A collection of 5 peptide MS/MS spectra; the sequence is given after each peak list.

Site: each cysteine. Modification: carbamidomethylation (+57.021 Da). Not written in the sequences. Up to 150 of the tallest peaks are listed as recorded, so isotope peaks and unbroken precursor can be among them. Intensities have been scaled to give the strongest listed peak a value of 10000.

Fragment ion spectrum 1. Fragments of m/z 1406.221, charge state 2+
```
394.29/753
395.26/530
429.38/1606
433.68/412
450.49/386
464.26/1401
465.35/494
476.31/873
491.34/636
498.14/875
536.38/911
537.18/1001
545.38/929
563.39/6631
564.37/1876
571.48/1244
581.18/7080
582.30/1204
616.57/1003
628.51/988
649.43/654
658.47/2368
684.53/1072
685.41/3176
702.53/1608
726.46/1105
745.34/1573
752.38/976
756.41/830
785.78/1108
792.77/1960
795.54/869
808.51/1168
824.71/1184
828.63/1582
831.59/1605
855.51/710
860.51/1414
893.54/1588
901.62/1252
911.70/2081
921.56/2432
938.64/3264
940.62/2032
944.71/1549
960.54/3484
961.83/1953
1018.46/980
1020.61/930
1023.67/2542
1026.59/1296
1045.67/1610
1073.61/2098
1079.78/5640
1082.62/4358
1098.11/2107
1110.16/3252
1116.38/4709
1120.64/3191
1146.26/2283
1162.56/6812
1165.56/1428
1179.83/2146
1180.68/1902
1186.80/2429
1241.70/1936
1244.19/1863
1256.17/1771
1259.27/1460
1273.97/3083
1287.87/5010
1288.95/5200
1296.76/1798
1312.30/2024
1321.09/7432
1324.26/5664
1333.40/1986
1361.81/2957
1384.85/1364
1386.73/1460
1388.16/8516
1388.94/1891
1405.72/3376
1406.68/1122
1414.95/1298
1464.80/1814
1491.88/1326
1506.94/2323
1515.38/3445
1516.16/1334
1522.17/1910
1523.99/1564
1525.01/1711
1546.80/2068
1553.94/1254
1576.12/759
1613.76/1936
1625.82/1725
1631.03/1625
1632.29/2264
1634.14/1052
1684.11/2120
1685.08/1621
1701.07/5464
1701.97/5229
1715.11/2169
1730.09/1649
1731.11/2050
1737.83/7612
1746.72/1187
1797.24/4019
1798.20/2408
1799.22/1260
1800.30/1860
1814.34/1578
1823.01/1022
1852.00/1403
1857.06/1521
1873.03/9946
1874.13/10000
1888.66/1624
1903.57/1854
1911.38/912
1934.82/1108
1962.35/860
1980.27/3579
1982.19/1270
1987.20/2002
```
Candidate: AVHSSVPFIGDN(deam)AIDTLLEFYNLFK (very likely, 85%)
Protein: Probable succinyl-diaminopimelate desuccinylase (NWMN_1929, A0A0H3K9H0) | Taxon: Staphylococcus aureus | Measured neutral mass: 2810.427 Da | Order taken from the database: A1-V2, H3-V6, P7-F8, G10-D11, N12-A13, I14-D15, Y21-K25
Peaks accounted for:
464.26	b5-H2O
465.35	b5-H2O isotope
563.39	b6-H2O
564.37	b6-H2O isotope
581.18	b6
582.30	b6 isotope
684.53	y5
831.59	y6
938.64	b9
960.54	y7
1073.61	y8
1082.62	a11
1116.38	y19++
1186.80	y9
1287.87	y10
1296.76	b13
1321.09	y23++
1384.85	y11-H2O
1625.82	b16
1701.97	y14
1852.00	b18
1987.20	y17

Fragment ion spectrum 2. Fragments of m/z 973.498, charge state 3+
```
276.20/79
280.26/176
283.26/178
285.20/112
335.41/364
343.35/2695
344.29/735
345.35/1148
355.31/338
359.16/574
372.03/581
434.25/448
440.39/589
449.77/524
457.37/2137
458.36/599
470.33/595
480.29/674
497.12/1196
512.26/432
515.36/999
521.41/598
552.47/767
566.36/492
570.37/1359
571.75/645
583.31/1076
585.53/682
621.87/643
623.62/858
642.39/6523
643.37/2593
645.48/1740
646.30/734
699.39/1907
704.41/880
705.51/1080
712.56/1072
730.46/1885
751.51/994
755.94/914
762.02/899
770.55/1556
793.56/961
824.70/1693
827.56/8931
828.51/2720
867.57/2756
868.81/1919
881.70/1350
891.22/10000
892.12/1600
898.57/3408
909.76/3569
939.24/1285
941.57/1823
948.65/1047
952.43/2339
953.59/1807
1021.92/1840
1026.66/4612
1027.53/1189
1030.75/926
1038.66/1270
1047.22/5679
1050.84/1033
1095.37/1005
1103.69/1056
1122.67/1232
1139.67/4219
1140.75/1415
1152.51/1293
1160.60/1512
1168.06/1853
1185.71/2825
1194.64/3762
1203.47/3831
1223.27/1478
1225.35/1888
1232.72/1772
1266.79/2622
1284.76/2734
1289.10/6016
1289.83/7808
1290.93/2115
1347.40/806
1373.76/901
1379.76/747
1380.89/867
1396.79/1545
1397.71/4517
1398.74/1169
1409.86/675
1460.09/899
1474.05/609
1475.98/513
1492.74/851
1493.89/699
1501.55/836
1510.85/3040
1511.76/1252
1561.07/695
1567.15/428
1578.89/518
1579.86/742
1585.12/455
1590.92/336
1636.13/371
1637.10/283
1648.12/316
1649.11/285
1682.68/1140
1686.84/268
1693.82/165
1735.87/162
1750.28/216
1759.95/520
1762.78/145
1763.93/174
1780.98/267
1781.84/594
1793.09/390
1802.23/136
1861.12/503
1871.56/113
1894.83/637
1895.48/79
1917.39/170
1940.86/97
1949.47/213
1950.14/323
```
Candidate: ETGLNPSEINEVIIGNVLQAGQGQNPAR (very likely, 90%)
Measured neutral mass: 2917.472 Da | Order taken from the database: E1-N5, P6-S7, E8-I9, N10-V12, G15-V17, P26-R28
Peaks accounted for:
343.35	y3
440.39	y4-NH3
449.77	y9++
457.37	y4
458.36	y4 isotope
515.36	b5
570.37	y11++
585.53	y5
642.39	y6
643.37	y6 isotope
699.39	b7
705.51	y14++
762.02	y15++
770.55	y7
827.56	y8
881.70	b17-H2O++
898.57	y9
941.57	b9
1026.66	y10
1027.53	y10 isotope
1122.67	y11-NH3
1139.67	y11
1140.75	y11 isotope
1168.06	b23++
1266.79	b12-NH3
1289.10	b25++
1379.76	b13-NH3
1396.79	b13
1409.86	y14
1636.13	y16
1637.10	y16 isotope

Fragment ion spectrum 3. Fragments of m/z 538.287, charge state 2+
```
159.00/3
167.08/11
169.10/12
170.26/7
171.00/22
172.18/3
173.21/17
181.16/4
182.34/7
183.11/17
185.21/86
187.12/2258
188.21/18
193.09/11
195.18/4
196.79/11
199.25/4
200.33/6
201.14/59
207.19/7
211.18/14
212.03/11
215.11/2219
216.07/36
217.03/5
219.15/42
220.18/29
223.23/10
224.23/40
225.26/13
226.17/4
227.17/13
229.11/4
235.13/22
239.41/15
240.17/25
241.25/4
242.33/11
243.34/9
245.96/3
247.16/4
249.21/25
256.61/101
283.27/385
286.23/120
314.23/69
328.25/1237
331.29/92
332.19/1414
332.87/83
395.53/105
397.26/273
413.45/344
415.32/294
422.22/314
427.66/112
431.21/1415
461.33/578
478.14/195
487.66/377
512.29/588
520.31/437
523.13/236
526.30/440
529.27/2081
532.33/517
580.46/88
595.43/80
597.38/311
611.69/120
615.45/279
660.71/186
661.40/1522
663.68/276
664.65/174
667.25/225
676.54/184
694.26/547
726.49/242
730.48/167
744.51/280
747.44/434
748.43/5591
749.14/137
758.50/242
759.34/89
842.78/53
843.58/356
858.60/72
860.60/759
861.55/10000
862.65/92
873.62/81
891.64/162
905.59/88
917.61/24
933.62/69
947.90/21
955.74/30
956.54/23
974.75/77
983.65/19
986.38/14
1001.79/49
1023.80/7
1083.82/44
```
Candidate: TLLSEAEFR(+10) (near certain, 99%)
Measured neutral mass: 1074.559 Da | Order taken from the database: T1-L2, F8-R9
Peaks accounted for:
187.12	a2
215.11	b2
328.25	b3
332.19	y2
397.26	b4-H2O
415.32	b4
431.21	y7++
461.33	y3
526.30	b5-H2O
529.27	precursor-H2O++
532.33	y4
597.38	b6-H2O
615.45	b6
661.40	y5
726.49	b7-H2O
744.51	b7
748.43	y6
843.58	y7-H2O
861.55	y7
862.65	y7 isotope

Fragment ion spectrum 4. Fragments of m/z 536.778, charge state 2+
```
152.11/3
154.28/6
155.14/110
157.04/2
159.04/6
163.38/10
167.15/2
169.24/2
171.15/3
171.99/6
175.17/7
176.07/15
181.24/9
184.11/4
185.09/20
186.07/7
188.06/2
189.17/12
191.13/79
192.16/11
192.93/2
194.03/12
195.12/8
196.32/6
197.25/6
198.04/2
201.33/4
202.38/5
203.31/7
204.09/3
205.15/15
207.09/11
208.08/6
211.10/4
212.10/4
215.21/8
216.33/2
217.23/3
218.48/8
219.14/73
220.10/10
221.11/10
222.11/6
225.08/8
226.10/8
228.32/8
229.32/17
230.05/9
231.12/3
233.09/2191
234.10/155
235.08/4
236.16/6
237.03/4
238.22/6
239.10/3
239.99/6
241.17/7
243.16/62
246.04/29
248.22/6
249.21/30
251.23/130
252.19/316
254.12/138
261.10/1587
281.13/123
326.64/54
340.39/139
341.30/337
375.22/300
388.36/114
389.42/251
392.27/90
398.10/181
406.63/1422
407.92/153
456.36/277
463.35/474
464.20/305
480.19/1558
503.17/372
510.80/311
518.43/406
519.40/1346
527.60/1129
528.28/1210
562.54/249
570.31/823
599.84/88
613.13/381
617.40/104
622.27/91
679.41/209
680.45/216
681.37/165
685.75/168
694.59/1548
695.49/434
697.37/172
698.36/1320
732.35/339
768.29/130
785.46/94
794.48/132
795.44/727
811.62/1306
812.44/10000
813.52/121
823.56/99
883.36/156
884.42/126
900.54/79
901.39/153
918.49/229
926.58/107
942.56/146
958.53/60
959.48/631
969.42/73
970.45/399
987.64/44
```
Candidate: LFNQNDSVK(+8) (near certain, 99%)
Protein: 5-methyltetrahydropteroyltriglutamate--homocysteine methyltransferase (metE, A6QE38) | Taxon: Staphylococcus aureus | Measured neutral mass: 1071.541 Da | Order taken from the database: S7-V8
Peaks accounted for:
233.09	a2
261.10	b2
341.30	y3
375.22	b3
406.63	y7++
456.36	y4
480.19	y8++
503.17	b4
527.60	precursor-H2O++
570.31	y5
680.45	y6-H2O
698.36	y6
732.35	b6
795.44	y7-NH3
812.44	y7
813.52	y7 isotope
918.49	b8
959.48	y8

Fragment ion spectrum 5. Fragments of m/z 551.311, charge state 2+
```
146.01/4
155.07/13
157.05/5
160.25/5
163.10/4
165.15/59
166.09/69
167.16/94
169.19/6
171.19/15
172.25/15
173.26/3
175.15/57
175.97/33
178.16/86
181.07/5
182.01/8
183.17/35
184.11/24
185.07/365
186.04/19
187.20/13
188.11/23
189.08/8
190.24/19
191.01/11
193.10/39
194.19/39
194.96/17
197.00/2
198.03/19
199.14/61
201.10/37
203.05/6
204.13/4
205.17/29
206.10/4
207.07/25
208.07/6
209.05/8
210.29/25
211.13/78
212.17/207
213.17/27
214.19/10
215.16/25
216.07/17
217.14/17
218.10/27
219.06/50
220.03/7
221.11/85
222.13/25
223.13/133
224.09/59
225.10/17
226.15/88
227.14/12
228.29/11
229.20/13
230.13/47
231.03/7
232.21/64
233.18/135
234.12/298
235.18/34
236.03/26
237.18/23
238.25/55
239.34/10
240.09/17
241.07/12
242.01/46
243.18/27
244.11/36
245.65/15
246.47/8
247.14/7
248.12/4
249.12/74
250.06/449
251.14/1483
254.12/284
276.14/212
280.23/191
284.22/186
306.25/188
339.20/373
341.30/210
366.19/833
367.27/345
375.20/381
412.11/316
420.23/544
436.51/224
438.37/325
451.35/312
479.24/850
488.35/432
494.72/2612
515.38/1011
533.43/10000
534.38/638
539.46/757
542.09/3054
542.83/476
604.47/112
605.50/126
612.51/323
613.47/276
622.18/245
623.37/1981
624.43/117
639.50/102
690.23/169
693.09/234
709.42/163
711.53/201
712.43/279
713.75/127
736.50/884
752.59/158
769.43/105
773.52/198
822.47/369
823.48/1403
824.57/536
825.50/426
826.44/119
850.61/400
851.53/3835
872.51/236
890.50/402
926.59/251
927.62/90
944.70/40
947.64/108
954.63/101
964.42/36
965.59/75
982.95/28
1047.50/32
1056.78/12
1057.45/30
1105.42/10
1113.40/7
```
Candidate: LHDIPNTVGK(+8) (near certain, 99%)
Protein: Orotidine 5'-phosphate decarboxylase (pyrF, A6QGA5) | Taxon: Staphylococcus aureus | Measured neutral mass: 1100.607 Da | Order taken from the database: P5-V8, G9-K10
Peaks accounted for:
212.17	y2
234.12	b2-NH3
251.14	b2
366.19	b3
451.35	a4
479.24	b4
494.72	y9++
542.09	precursor-H2O++
623.37	y6
624.43	y6 isotope
736.50	y7
851.53	y8
872.51	b8-H2O
890.50	b8

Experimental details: The sample was sourced from Staphylococcus aureus subsp. aureus str. Newman. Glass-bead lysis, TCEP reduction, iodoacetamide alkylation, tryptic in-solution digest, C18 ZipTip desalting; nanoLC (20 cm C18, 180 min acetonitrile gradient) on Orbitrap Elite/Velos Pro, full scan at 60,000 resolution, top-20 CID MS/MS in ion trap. The protease used was trypsin. The fragment scans are low resolution (about ±0.5 m/z).